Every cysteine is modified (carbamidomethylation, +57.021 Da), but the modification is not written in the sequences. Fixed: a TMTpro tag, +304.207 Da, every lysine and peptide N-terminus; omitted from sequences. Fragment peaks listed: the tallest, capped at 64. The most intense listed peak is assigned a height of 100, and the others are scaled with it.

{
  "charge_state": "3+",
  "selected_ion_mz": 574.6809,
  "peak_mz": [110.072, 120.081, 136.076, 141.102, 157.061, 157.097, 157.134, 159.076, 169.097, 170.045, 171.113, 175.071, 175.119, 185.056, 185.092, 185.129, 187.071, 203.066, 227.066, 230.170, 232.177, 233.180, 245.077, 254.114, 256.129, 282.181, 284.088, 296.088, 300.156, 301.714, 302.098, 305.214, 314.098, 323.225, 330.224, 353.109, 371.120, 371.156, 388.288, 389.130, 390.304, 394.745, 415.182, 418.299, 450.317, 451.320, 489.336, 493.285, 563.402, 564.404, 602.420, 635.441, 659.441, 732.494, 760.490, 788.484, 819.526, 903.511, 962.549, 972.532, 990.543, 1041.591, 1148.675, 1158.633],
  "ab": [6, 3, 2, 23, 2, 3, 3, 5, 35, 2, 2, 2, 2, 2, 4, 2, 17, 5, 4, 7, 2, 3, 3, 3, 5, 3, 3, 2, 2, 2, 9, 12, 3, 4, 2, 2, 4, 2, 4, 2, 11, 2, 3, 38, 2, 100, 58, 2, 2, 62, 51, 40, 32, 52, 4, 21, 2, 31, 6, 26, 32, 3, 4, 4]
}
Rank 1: IALGEDSPAIK
Confidence: 99%
Modifications: only the fixed ones | Mass error: -0.7 ppm | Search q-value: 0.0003 | Taxon: Python bivittatus | Precursor neutral mass: 1721.021 Da
Annotation: int(PA-CO) = 141.102; int(SP-CO) = 157.097; int(AL-CO) = 157.134; int(GE-CO) = 159.076; int(PA) = 169.097; int(LG) = 171.113; int(DS-CO) = 175.071; int(DS-H2O) = 185.056; int(SP) = 185.092; int(AL) = 185.129; int(GE) = 187.071; int(DS) = 203.066; int(ED-H2O) = 227.066; int(ED) = 245.077; int(SPA) = 256.129; int(PAI) = 282.181; int(GED-H2O) = 284.088; int(LGE) = 300.156; int(GED) = 302.098; tag ion = 305.214; int(DSPA) = 371.156; int(GEDS) = 389.130; a1 = 390.304; int(LGED) = 415.182; b1 = 418.299; y1 = 451.320; b2 = 489.336; y2 = 564.404; b3 = 602.420; y3 = 635.441; b4 = 659.441; y4 = 732.494; a5 = 760.490; b5 = 788.484; y5 = 819.526; b6 = 903.511; a7 = 962.549; b7-H2O = 972.532; b7 = 990.543; b9 = 1158.633

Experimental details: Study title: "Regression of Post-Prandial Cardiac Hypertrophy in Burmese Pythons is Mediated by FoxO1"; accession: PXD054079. organism=Python bivittatus. Sample details: material: heart ventricle tissue; mixed: pooled feeding timepoints (TMT multiplex). The peptides come from proteins digested with trypsin. Recorded on Q Exactive HF-X. Note that fragments of known charge are reported as if singly charged.